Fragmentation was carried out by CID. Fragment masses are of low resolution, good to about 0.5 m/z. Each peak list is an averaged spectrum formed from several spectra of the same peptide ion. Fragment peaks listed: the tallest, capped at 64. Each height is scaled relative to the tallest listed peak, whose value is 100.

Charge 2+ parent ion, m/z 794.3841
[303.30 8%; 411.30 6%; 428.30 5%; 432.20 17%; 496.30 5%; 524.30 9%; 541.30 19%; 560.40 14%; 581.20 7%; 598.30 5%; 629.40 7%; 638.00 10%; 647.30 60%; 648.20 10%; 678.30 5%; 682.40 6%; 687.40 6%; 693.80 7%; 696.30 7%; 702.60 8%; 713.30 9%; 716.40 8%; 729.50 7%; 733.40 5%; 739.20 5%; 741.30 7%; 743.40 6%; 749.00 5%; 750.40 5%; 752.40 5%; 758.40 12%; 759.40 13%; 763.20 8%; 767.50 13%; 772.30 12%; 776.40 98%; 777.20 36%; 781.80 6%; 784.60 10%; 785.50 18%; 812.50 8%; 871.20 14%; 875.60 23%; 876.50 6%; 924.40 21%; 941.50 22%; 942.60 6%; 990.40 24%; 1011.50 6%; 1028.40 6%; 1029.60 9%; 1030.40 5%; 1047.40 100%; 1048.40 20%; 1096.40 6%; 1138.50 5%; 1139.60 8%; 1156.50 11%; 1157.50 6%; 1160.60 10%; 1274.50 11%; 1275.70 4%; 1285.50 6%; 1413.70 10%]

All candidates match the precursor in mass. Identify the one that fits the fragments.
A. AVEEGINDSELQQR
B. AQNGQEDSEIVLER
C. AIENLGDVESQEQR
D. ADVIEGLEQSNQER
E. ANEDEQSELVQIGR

C, sequence AIENLGDVESQEQR. Tally of matched b and y ions: 7 for A, 6 for B, 25 for C, 4 for D and 4 for E.

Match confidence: 99%
Annotated peaks:
- 303.30: y2
- 411.30: b4-NH3
- 428.30: b4
- 432.20: y3
- 524.30: b5-NH3
- 541.30: b5
- 560.40: y4
- 581.20: b6-NH3
- 598.30: b6
- 638.00: y11^2+
- 647.30: y5
- 648.20: y5 M+1
- 696.30: b7-NH3
- 702.60: y12^2+
- 713.30: b7
- 758.40: y6-H2O
- 776.40: y6
- 785.50: precursor-H2O^2+
- 812.50: b8
- 875.60: y7
- 876.50: y7 M+1
- 924.40: b9-NH3
- 941.50: b9
- 942.60: b9 M+1
- 990.40: y8
- 1011.50: b10-NH3
- 1028.40: b10
- 1047.40: y9
- 1048.40: y9 M+1
- 1138.50: b11-H2O
- 1139.60: b11-NH3
- 1156.50: b11
- 1157.50: b11 M+1
- 1160.60: y10
- 1274.50: y11
- 1275.70: y11 M+1
- 1285.50: b12
- 1413.70: b13